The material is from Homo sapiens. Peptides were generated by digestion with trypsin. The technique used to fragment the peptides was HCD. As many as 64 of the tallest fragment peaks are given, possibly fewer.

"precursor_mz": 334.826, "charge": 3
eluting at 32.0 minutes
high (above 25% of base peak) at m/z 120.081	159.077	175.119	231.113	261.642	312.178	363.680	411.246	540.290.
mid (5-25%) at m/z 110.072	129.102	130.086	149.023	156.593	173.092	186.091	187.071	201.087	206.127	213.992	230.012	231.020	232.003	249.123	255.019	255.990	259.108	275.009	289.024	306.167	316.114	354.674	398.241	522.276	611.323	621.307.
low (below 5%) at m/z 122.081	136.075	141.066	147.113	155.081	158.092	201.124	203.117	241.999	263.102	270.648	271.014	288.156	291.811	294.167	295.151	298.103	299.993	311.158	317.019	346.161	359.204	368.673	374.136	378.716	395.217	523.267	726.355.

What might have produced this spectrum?
#1 EFN[Deamidated]AEVHR 99%

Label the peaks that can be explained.
110.072 (immonium H) | 120.081 (immonium F) | 156.593 (y(2)^2) | 158.092 (y(1)-NH3) | 159.077 (int. N[Deamidated]A-CO) | 173.092 (int. AE-CO) | 175.119 (y(1)) | 187.071 (int. N[Deamidated]A) | 201.087 (int. AE) | 206.127 (y(3)^2) | 249.123 (a(2)) | 259.108 (b(2)-H2O) | 261.642 (y(4)-H2O^2) | 263.102 (int. FN[Deamidated]) | 270.648 (y(4)^2) | 291.811 (y(7)^3) | 294.167 (y(2)-H2O) | 295.151 (y(2)-NH3) | 298.103 (int. N[Deamidated]AE-H2O) | 306.167 (y(5)^2) | 312.178 (y(2)) | 316.114 (int. N[Deamidated]AE) | 354.674 (y(6)-H2O^2) | 363.680 (y(6)^2) | 374.136 (b(3)-H2O) | 411.246 (y(3)) | 522.276 (y(4)-H2O) | 523.267 (y(4)-NH3) | 540.290 (y(4)) | 611.323 (y(5)) | 726.355 (y(6))